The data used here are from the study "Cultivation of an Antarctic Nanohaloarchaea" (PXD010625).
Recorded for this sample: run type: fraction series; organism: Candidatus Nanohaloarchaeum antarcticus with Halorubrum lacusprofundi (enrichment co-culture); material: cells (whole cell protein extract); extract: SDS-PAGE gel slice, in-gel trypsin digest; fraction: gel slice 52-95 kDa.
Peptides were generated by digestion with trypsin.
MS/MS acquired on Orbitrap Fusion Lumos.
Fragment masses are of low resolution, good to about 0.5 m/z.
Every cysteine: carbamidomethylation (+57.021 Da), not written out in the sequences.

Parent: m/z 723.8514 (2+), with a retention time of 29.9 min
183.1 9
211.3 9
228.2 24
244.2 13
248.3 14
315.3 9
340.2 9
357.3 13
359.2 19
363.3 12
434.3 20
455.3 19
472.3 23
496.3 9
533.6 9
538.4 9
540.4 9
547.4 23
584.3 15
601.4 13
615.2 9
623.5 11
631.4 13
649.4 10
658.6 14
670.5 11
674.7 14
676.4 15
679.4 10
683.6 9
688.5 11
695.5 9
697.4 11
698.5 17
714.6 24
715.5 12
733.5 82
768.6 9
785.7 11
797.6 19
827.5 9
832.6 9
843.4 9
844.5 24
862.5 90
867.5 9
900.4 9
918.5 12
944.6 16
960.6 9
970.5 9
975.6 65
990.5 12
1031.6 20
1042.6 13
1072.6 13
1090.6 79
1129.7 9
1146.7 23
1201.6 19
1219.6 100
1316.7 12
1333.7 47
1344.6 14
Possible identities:
1) INEDLEGELADTK (99%)
PTMs: none | Chemical formula: C60H99N15O26 | Calculated monoisotopic mass: 1445.6886 Da | Matched intensity: 59% | Bonds covered: 11 of 12 | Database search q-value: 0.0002 | Neutral mass: 1445.688 Da
Assignments:
211.3,b2-NH3
228.2,b2
248.3,y2
340.2,b3-NH3
357.3,b3
363.3,y3
434.3,y4
455.3,b4-NH3
472.3,b4
547.4,y5
676.4,y6
697.4,b6-NH3
733.5,y7
844.5,y8-H2O
862.5,y8
900.4,b8
975.6,y9
1072.6,y10-H2O
1090.6,y10
1201.6,y11-H2O
1219.6,y11
1316.7,y12-NH3
1333.7,y12